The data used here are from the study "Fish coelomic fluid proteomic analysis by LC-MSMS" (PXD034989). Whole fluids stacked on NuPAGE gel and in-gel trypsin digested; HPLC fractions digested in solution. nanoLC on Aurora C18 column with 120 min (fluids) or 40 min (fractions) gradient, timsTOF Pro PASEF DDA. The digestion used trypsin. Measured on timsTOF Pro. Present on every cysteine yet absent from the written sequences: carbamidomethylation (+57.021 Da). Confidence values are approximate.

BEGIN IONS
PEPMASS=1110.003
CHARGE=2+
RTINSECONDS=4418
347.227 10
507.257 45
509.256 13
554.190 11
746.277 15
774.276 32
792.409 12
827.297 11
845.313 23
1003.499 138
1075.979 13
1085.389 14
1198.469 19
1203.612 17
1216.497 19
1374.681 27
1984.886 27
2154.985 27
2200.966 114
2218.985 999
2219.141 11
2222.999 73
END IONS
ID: AYGM[+15.9949]DGYAGNSLPNWVCLSK [good]
Matched intensity: 85%
Cleavages seen: 9 of 19
Peaks accounted for: y3 347.227; y4 507.257; b5 554.190; a7 746.277; b7 774.276; y6 792.409; b8-H2O 827.297; b8 845.313; y8 1003.499; b11-H2O 1085.389; b12-H2O 1198.469; y10 1203.612; b12 1216.497; y12 1374.681; y18 1984.886; precursor 2218.985